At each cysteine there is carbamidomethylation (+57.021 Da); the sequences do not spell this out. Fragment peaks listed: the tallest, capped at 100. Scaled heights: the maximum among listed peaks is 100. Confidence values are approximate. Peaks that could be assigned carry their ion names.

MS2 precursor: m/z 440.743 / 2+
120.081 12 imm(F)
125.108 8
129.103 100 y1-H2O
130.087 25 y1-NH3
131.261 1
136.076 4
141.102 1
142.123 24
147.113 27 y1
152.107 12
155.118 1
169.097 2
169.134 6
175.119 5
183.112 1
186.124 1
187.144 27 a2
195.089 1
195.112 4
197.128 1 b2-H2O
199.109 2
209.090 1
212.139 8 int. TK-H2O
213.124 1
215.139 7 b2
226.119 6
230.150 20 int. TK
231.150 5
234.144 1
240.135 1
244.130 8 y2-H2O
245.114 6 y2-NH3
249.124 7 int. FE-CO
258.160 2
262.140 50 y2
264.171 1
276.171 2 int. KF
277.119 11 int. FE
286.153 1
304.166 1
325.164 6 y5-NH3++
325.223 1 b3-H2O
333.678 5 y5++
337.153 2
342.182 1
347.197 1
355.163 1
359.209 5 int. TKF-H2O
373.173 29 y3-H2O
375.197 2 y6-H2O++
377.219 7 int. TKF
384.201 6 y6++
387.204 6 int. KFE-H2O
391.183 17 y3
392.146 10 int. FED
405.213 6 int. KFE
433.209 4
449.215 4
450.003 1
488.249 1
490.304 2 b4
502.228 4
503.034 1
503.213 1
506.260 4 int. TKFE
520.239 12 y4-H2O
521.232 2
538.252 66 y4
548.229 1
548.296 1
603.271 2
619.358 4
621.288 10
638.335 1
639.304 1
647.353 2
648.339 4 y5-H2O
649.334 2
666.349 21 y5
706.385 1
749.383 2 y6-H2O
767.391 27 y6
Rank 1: LTKFEDK - very high
Elemental formula: C40H65N9O13; Calculated mass: 879.4702 Da; Share of listed intensity explained: 79%; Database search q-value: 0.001; Protein: Outer membrane protein beta-barrel domain-containing protein (TDE_2508, Q73JV3); Location: 200-206; Organism: Treponema denticola; Measured neutral mass: 879.471 Da; Order taken from the database: none

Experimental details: Taxonomy: Treponema denticola ATCC 35405. Experimental condition: strain: ATCC 35405. Protease used: trypsin. The experiment used Q Exactive as its mass spectrometer.